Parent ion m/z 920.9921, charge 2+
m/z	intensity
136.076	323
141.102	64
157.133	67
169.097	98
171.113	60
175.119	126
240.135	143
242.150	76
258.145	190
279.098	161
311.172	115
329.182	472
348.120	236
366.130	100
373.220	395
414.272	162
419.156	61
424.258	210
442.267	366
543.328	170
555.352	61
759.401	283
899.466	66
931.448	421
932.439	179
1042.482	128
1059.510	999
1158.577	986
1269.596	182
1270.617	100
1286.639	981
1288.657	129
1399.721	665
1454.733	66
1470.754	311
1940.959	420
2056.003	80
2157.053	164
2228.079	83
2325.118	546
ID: IGSLAIQVQGDSEGLPTR
Estimated probability: 0.99
Formula: C78H133N23O28 | Theoretical neutral mass: 1839.9690 Da | Precursor error: +0.3 ppm | Intensity explained: 73% | Backbone bonds with an ion: 12 of 17 | Observed mass: 1839.970 Da
Annotation:
136.076	323	unassigned
141.102	64	unassigned
157.133	67	unassigned
169.097	98	unassigned
171.113	60	b2
175.119	126	y1
240.135	143	b3-H2O
242.150	76	int. IQ
258.145	190	b3
279.098	161	unassigned
311.172	115	unassigned
329.182	472	int. GSLA
348.120	236	unassigned
366.130	100	unassigned
373.220	395	y3
414.272	162	a5
419.156	61	unassigned
424.258	210	b5-H2O
442.267	366	b5
543.328	170	y5
555.352	61	b6
759.401	283	y7
899.466	66	unassigned
931.448	421	y9
932.439	179	y9 13C
1042.482	128	y10-NH3
1059.510	999	y10
1158.577	986	y11
1269.596	182	y12-NH3
1270.617	100	y12-NH3 13C
1286.639	981	y12
1288.657	129	unassigned
1399.721	665	y13
1454.733	66	unassigned
1470.754	311	y14
1940.959	420	unassigned
2056.003	80	unassigned
2157.053	164	unassigned
2228.079	83	unassigned
2325.118	546	unassigned

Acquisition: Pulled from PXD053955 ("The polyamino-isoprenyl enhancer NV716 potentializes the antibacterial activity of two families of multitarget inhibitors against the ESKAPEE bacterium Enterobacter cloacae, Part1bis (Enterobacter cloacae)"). The sample was prepared from Enterobacter cloacae. Cells treated overnight with probe plus NV716 were bead-lysed, clicked to desthiobiotin-PEG3-azide and enriched on streptavidin. Proteins ran briefly into a NuPAGE gel and were trypsin digested. LC-MS/MS ran on a Q Exactive Plus with HCD, label-free quantification. Proteins were proteolysed with trypsin. Analysis was carried out on Q Exactive Plus. Where isotope peaks gave a fragment's charge, it was converted to its singly charged m/z.